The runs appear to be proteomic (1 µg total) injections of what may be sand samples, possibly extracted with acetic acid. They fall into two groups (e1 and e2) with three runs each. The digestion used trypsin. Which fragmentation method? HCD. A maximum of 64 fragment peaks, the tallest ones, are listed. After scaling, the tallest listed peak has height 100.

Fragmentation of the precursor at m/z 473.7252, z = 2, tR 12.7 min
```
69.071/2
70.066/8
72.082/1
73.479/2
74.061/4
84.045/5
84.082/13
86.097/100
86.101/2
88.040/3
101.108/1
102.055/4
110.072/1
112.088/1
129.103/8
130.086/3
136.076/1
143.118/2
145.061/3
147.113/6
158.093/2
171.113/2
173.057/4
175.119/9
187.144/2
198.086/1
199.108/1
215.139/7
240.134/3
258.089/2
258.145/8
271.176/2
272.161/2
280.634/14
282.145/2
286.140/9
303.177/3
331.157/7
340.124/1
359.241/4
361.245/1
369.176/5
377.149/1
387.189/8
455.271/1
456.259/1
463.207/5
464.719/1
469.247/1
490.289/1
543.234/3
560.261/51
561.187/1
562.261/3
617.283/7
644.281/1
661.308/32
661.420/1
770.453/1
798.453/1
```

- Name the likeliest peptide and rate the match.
  DGITPC(+57.02)QR
Match probability: 99%

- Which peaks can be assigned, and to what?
  70.066 → immonium P
74.061 → immonium T
84.045 → immonium Q-NH3
86.097 → immonium L/I
88.040 → a(1)
112.088 → immonium R-NH3
143.118 → internal-GI-CO
145.061 → a(2)
158.093 → y(1)-NH3
171.113 → internal-GI
173.057 → b(2)
175.119 → y(1)
187.144 → internal-IT-CO
199.108 → internal-TP
215.139 → internal-IT
258.089 → internal-PC(+57.02)
258.145 → a(3)
272.161 → internal-GIT
280.634 → y(4)²⁺
286.140 → b(3)
303.177 → y(2)
331.157 → y(5)²⁺
369.176 → b(4)-H2O
387.189 → b(4)
463.207 → y(3)
464.719 → precursor-H2O²⁺
543.234 → y(4)-NH3
560.261 → y(4)
644.281 → b(6)
661.308 → y(5)

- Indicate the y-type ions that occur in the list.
  y1, y2, y3, y4 and y5.

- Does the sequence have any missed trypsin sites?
  None were missed.

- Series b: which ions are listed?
  b2, b3, b4 and b6.

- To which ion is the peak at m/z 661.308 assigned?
  m/z: 661.308 | Ion: y(5) | Description: the last 5 residues (TPCQR), charge 1+